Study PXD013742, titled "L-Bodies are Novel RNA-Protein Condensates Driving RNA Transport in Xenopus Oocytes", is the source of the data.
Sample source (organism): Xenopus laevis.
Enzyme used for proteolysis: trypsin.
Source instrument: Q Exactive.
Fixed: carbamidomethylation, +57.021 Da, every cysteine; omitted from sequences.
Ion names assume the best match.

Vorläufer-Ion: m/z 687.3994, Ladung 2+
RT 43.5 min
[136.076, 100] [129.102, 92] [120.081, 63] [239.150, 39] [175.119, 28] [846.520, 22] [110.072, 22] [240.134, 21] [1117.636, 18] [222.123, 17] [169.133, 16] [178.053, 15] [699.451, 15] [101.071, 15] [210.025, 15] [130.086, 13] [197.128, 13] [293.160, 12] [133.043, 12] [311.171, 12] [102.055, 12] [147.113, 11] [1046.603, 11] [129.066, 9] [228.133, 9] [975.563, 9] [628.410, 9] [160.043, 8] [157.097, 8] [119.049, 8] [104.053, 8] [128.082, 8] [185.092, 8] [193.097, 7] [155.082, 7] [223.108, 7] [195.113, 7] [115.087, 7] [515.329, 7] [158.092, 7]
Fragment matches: a1 at 101.071; imm(E) at 102.055; imm(F) at 120.081; y1-NH3 at 158.092; y1 at 175.119; b2-H2O at 239.150; b2-NH3 at 240.134; b3-NH3 at 311.171; y4 at 515.329; y5 at 628.410; y6 at 699.451; y7 at 846.520; y8 at 975.563; y9 at 1046.603; y10 at 1117.636
Proposed peptides:
1. QKAAEFALNILR [99%]
Modified residues: none
Mass error: +1.1 ppm
Share of listed intensity explained: 40%
Order not fixed by the main ion series: Q1-K2, N9-L11